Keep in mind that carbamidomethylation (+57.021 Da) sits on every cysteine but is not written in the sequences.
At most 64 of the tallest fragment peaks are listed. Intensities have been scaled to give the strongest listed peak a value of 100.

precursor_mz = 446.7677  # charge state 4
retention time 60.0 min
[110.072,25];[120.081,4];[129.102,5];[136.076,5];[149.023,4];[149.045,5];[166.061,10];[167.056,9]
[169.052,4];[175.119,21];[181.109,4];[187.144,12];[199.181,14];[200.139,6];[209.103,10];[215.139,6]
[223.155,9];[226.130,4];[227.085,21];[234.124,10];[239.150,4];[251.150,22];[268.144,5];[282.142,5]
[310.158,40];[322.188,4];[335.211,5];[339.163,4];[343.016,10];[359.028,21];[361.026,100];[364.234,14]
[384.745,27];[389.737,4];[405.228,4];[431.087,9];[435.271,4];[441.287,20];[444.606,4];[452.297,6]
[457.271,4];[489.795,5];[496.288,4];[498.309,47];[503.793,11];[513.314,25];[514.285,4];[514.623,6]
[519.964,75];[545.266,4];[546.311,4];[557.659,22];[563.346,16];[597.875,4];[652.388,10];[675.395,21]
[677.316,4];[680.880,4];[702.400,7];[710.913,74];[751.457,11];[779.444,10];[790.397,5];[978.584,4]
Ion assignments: 175.119 [y1]; 513.314 [y4]; 335.211 [y5++]; 384.745 [y6++]; 441.287 [y7++]; 498.309 [y8++]; 675.395 [y9++]; 710.913 [y10++]; 779.444 [y11++]; 519.964 [y11+++]; 557.659 [y12+++]; 364.234 [b3]; 435.271 [b4]; 496.288 [y4-NH3]; 652.388 [y5-NH3]; 751.457 [y6-NH3]; 978.584 [y8-NH3]; 489.795 [y8-NH3++]; 702.400 [y10-NH3++]; 199.181 [a2]; 181.109 [int. HA-CO]; 209.103 [int. HA]; 223.155 [int. LH-CO]; 251.150 [int. LH]; 322.188 [int. LHA]; 677.316 [int. HAK(+226.08)N]; 110.072 [immonium H]
First choice: LLHAK(+226.08)NIVRPQLR [high, 90%]
PTMs: biotinylation on K5
Elemental formula: C80H138N26O18S
Precursor error: +0.8 ppm
Bond coverage: 10 of 12
Measured neutral mass: 1783.042 Da
Stretches of unproven order: P10-L12

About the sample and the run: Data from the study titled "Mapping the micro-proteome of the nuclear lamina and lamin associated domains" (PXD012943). The sample analysed here came from Mus musculus. Protease for the digest: trypsin. Run on LTQ Orbitrap, fragmented with HCD.